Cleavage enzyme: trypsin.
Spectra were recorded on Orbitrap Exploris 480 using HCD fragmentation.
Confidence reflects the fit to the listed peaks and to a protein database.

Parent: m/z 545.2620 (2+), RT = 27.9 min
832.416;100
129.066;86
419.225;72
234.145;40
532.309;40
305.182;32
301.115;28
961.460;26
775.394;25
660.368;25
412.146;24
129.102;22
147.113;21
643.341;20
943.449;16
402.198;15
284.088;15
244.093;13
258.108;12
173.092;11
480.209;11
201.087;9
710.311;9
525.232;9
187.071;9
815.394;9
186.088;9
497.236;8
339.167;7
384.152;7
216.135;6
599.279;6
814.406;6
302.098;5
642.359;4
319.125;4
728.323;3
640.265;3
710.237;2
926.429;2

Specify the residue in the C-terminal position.
Lysine, i.e. K.

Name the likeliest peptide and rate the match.
GAEGDQINASK
Certainty: high

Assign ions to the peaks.
129.066 b2, 129.102 y1-H2O, 147.113 y1, 173.092 internal AE-CO, 186.088 internal NA, 187.071 internal EG, 201.087 internal AE, 216.135 y2-H2O, 234.145 y2, 244.093 internal DQ, 258.108 b3, 284.088 internal EGD-H2O, 301.115 internal GDQ, 302.098 internal EGD, 305.182 y3, 402.198 y4-NH3, 412.146 b5-H2O, 419.225 y4, 532.309 y5, 642.359 y6-H2O, 643.341 y6-NH3, 660.368 y6, 775.394 y7, 814.406 y8-H2O, 815.394 y8-NH3, 832.416 y8, 943.449 y9-H2O, 961.460 y9